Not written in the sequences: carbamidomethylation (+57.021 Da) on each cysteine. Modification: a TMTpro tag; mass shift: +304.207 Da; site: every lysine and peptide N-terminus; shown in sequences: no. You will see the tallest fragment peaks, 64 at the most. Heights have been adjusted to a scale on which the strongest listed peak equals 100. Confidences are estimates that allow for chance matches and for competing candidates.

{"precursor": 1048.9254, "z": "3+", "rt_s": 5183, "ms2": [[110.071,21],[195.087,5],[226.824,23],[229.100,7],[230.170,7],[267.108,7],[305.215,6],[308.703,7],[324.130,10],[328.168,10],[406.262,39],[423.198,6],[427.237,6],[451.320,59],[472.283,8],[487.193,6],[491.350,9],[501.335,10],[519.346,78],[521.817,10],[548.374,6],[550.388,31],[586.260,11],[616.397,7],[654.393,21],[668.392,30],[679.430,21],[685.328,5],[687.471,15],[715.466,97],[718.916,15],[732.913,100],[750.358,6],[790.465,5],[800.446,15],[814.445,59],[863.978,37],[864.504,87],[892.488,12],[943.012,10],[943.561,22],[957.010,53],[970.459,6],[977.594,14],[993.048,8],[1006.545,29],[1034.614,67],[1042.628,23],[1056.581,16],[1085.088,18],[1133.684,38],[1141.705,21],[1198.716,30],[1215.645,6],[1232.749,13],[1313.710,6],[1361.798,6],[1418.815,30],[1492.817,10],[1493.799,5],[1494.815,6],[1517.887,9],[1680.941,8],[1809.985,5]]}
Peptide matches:
1. TIPVPMVVGHEYVGEVVGIGQEVK (confident)
Modifications: only the fixed ones | Calculated monoisotopic mass: 3143.7550 Da | Error: -0.2 ppm | Share of listed intensity explained: 85% | Bond coverage: 21 of 23 | Neutral mass: 3143.754 Da
Peaks accounted for: 451.32 -> y1 | 550.39 -> y2 | 679.43 -> y3 | 864.50 -> y5 | 977.59 -> y6 | 1034.61 -> y7 | 1133.68 -> y8 | 1232.75 -> y9 | 1361.80 -> y10 | 1418.82 -> y11 | 1517.89 -> y12 | 1680.94 -> y13 | 1809.99 -> y14 | 1215.65 -> y20²⁺ | 1313.71 -> y22²⁺ | 406.26 -> b1 | 519.35 -> b2 | 616.40 -> b3 | 715.47 -> b4 | 943.56 -> b6 | 1042.63 -> b7 | 1141.71 -> b8 | 1198.72 -> b9 | 668.39 -> b10²⁺ | 732.91 -> b11²⁺ | 814.45 -> b12²⁺ | 863.98 -> b13²⁺ | 892.49 -> b14²⁺ | 957.01 -> b15²⁺ | 1006.55 -> b16²⁺ | 790.47 -> y4-NH3 | 501.34 -> b2-H2O | 491.35 -> a2 | 687.47 -> a4 | 195.09 -> int. GH | 229.10 -> int. PM | 267.11 -> int. HE | 324.13 -> int. GHE | 328.17 -> int. VPM | 423.20 -> int. VGHE | 427.24 -> int. VPMV | 487.19 -> int. GHEY | 110.07 -> imm H | 305.22 -> tag ion

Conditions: The peptides come from proteins digested with trypsin. Recorded on Orbitrap Fusion Lumos.